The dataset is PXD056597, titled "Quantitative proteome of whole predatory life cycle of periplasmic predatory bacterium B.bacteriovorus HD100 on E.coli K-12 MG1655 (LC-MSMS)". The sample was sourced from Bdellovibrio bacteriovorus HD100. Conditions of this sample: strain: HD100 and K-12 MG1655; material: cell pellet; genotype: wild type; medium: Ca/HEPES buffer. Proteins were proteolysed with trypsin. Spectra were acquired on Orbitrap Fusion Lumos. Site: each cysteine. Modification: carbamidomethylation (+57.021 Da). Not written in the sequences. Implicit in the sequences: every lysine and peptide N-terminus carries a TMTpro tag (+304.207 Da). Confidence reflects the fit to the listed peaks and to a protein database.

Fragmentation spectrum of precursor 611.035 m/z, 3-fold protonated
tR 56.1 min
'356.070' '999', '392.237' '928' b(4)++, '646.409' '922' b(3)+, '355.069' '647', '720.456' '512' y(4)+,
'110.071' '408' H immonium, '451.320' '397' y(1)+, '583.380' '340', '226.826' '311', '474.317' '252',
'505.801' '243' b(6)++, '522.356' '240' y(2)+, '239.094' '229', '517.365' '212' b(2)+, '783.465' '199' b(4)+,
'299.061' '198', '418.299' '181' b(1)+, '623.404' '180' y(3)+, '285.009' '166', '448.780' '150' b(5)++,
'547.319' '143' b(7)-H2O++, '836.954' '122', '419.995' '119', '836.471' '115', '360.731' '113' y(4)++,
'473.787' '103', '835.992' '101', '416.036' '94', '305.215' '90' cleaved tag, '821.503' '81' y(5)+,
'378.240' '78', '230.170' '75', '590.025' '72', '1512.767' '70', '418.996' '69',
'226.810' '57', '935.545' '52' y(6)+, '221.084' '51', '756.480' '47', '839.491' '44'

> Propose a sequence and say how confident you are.
LVEHLNTPTAK
Estimated probability: 99%

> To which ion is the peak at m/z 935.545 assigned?
Ion y(6)+ is the peak at m/z 935.545: the last 6 residues (NTPTAK), charge 1+.

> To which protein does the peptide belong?
Putative hydrolase (Bd1426, Q6MN37), residues 182 to 192.

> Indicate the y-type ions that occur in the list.
y1, y2, y3, y4, y5 and y6.